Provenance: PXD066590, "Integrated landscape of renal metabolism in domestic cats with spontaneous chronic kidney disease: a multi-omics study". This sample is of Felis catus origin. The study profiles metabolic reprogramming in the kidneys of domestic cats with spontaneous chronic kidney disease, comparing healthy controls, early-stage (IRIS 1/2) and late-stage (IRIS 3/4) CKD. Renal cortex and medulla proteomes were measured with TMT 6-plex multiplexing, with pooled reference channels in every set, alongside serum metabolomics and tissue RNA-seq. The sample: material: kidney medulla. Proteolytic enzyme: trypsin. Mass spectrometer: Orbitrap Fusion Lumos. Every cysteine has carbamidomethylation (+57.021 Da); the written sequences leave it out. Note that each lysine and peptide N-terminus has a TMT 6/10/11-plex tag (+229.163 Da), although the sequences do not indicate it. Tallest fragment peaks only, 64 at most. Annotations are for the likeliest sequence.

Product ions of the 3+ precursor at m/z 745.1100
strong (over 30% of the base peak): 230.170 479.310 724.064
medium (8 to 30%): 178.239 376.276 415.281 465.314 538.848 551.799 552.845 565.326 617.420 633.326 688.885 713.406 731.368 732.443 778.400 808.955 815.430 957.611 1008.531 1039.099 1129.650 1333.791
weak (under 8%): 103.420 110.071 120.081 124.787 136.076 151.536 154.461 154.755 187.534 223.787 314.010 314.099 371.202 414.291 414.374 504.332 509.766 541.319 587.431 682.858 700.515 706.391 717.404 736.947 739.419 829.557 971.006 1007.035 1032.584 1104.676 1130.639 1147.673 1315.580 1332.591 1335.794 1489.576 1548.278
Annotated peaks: cleaved tag 230.170 | b4²⁺ 479.310 | y1 376.276 | b5²⁺ 552.845 | b3²⁺ 415.281 | y3 617.420 | y9 1129.650 | y4 732.443 | y9²⁺ 565.326 | y13-NH3²⁺ 815.430 | b4 957.611 | b11²⁺ 808.955 | y2 504.332 | b3 829.557 | b5 1104.676 | y8 1032.584 | b1 587.431 | b2 700.515 | imm. F 120.081
Proposed sequence: KLEQFPGGSVDLQK (99%)
Mass error: -0.2 ppm
Explained intensity: 38%
Source protein: Ethylmalonyl-CoA decarboxylase (ECHDC1, A0ABI7XGP5)
Position in protein: 46-59
Organism: Felis catus
Residues whose order the peaks leave open: G7-V10